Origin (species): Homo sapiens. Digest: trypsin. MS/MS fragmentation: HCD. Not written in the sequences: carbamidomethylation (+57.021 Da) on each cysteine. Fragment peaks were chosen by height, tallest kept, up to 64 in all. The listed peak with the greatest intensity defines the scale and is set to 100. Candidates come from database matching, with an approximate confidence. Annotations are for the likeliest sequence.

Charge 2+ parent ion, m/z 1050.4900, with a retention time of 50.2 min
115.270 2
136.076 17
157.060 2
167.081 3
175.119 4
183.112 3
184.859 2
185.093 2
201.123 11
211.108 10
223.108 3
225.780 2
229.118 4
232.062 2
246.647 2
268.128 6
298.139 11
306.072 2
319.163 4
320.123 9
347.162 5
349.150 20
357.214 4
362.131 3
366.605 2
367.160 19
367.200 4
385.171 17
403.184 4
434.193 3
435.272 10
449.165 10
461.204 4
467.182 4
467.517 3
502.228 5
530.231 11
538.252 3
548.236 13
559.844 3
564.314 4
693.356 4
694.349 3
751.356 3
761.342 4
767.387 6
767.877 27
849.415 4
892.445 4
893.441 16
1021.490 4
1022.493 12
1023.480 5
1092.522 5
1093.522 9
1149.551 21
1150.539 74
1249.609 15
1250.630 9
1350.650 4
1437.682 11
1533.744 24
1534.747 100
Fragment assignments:
* 1534.747 = y_14
* 1150.539 = y_10
* 767.877 = y_14++
* 136.076 = imm(Y)
* 385.171 = b_4-H2O
* 893.441 = y_7
* 1249.609 = y_11
* 548.236 = b_5-H2O
* 1022.493 = y_8
* 298.139 = b_3-H2O
* 201.123 = a_2
* 1437.682 = y_13
* 211.108 = b_2-H2O
* 435.272 = y_3
* 1093.522 = y_9
* 693.356 = y_5
* 175.119 = y_1
* 564.314 = y_4
* 1350.650 = y_12
* 849.415 = y_15++
* 229.118 = b_2
* 403.184 = b_4
* 167.081 = PS-H2O internal
* 538.252 = y_9-H2O++
* 185.093 = PS internal
Putative peptide: EVSSYPSTVGAEAQ(+0.98)EEFLR [99%]
Calculated monoisotopic mass: 2098.9695 Da | Mass error: -1.9 ppm | Share of listed intensity explained: 63% | Bond coverage: 14 of 18 | Protein match: DNA fragmentation factor subunit beta (DFFB, O76075) | Residues: 170-188 | Species: Homo sapiens | Observed mass: 2098.965 Da | Stretches of unproven order: E1-V2, A13-Q14, F17-L18